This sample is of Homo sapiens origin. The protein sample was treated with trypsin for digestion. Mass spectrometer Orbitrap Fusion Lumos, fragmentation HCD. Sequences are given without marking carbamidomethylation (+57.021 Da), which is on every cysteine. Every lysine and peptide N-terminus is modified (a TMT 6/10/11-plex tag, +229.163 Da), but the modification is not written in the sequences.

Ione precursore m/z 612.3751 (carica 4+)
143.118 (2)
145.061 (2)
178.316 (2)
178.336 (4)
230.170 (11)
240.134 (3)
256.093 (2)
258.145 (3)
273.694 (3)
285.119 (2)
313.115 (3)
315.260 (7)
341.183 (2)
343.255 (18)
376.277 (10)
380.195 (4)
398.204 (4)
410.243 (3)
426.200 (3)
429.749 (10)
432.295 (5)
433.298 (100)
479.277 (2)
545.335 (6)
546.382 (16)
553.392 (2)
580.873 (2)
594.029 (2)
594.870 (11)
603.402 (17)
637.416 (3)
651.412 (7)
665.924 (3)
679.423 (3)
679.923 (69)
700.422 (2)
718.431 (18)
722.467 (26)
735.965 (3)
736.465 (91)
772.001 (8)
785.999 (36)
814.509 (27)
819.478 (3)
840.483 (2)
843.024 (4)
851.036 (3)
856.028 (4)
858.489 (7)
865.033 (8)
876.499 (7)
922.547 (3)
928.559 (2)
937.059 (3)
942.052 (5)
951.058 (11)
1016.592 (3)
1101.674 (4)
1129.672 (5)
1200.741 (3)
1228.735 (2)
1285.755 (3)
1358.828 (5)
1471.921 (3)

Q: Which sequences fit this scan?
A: LPIPRPGEVLGLVGTN(deam)GIGK (near certain)

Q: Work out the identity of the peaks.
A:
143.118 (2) n/a
145.061 (2) n/a
178.316 (2) n/a
178.336 (4) n/a
230.170 (11) intact tag
240.134 (3) internal-VGT-H2O
256.093 (2) n/a
258.145 (3) internal-VGT
273.694 (3) y3++
285.119 (2) n/a
313.115 (3) n/a
315.260 (7) a1
341.183 (2) n/a
343.255 (18) b1
376.277 (10) y1
380.195 (4) n/a
398.204 (4) n/a
410.243 (3) y6++
426.200 (3) n/a
429.749 (10) y7-H2O++
432.295 (5) n/a
433.298 (100) y2
479.277 (2) n/a
545.335 (6) b8++
546.382 (16) y3
553.392 (2) b3
580.873 (2) n/a
594.029 (2) n/a
594.870 (11) b9++
603.402 (17) y4
637.416 (3) n/a
651.412 (7) b10++
665.924 (3) n/a
679.423 (3) y12++
679.923 (69) b11++
700.422 (2) n/a
718.431 (18) y5
722.467 (26) n/a
735.965 (3) n/a
736.465 (91) b12++
772.001 (8) n/a
785.999 (36) b13++
814.509 (27) b14++
819.478 (3) y6
840.483 (2) n/a
843.024 (4) n/a
851.036 (3) n/a
856.028 (4) b15-H2O++
858.489 (7) y7-H2O
865.033 (8) b15++
876.499 (7) y7
922.547 (3) b16++
928.559 (2) n/a
937.059 (3) n/a
942.052 (5) b17-H2O++
951.058 (11) b17++
1016.592 (3) n/a
1101.674 (4) n/a
1129.672 (5) n/a
1200.741 (3) n/a
1228.735 (2) n/a
1285.755 (3) n/a
1358.828 (5) b11
1471.921 (3) b12

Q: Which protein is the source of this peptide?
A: ATP-binding cassette sub-family E member 1 (ABCE1, P61221), residues 97 to 116.

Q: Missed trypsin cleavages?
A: No, none.